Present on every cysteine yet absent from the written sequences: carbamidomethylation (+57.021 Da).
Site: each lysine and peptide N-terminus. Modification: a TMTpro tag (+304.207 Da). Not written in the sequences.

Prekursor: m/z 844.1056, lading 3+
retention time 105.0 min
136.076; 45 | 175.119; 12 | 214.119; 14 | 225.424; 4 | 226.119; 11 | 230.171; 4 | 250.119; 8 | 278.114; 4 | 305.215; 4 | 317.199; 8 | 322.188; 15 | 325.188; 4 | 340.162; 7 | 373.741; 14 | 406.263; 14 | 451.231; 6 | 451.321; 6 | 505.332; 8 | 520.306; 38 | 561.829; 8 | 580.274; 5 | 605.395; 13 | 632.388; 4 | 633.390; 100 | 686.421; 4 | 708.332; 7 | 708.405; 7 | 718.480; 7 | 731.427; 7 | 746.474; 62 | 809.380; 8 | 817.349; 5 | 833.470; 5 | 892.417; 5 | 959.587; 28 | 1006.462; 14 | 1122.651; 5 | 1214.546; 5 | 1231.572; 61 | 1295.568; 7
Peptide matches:
#1 TNLIVNYLPQNM[Oxidation]TQEEFR (prob. 99%)
Formula: C105[13C]7H177N27[15N]2O35S
Monoisotopic mass: 2529.2858 Da
Precursor neutral mass: 2529.295 Da
Residues the ladder does not order: V5-N6, P9-M12
Peak identities: 136.076 immonium Y, 175.119 y1, 214.119 int. VN, 226.119 y3(2+), 250.119 int. NY-28, 278.114 int. NY, 305.215 tag ion, 322.188 y2, 340.162 int. PQN, 406.263 b1, 451.231 y3, 520.306 b2, 580.274 y4, 605.395 a3, 633.390 b3, 708.332 y5, 718.480 a4, 746.474 b4, 809.380 y6, 892.417 y7-64, 959.587 b6, 1006.462 y8-64, 1122.651 b7, 1231.572 y10-64, 1295.568 y10

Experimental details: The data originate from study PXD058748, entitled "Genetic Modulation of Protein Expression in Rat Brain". The sample material stems from Rattus norvegicus. Sample conditions: material: whole brain. The peptides come from proteins digested with trypsin. Fragmentation by HCD; spectra measured on Orbitrap Fusion.